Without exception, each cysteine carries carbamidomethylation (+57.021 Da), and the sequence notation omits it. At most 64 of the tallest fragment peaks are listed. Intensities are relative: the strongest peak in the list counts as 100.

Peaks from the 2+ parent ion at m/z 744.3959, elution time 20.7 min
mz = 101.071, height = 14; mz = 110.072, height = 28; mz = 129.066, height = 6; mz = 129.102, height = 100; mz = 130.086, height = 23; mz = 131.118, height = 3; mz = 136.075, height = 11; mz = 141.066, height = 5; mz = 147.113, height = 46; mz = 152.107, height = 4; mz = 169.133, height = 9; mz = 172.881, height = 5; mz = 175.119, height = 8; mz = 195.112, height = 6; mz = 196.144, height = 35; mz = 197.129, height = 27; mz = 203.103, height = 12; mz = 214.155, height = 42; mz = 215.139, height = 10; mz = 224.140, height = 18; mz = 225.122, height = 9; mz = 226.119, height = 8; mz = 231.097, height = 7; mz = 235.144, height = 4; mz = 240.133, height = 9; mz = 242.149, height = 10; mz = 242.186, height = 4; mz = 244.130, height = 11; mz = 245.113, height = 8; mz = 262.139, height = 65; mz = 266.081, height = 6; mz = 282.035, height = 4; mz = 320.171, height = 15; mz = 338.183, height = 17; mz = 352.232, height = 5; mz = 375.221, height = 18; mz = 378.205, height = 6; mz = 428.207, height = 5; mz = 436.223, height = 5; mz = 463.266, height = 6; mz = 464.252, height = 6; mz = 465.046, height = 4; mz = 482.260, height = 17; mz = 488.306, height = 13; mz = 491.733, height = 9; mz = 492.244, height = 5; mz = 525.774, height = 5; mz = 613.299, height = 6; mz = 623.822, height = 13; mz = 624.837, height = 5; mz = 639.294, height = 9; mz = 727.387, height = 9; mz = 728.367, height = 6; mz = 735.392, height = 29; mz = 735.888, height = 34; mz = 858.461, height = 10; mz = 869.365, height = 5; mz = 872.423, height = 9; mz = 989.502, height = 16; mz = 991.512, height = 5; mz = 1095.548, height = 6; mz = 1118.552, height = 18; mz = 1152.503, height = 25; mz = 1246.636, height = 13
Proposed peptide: QLKEMNQQLIDK
Conf.: 99%
Molecular formula: C63H110N18O21S; Theoretical neutral mass: 1486.7814 Da; Cleavages seen: 9 of 11; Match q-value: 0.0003; Protein's organism: Salmo salar; Measured neutral mass: 1486.777 Da
Fragment matches:
mz,ion
129.10,y1-H2O
262.14,y2
147.11,y1
214.16,a2
735.89,parent-NH3 2+
735.39,parent-H2O 2+
130.09,y1-NH3
224.14,b2-H2O
375.22,y3
1118.55,y9
482.26,b4-NH3
989.50,y8
101.07,a1
1246.64,y10
488.31,y4
623.82,y10 2+
244.13,y2-H2O
242.15,b2
858.46,y7
225.12,b2-NH3
491.73,b8-H2O 2+
727.39,y6-NH3
872.42,b7
245.11,y2-NH3
613.30,b5-NH3
1095.55,b9-H2O
352.23,b3-H2O
428.21,b7-NH3 2+
242.19,int LK

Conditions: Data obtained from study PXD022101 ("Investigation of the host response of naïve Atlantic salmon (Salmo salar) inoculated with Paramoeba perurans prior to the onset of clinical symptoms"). Taxonomy: Salmo salar. Sample conditions: material: blood serum. Digestion protease: trypsin. The fragmentation method was HCD, and the measurements were made on Q Exactive.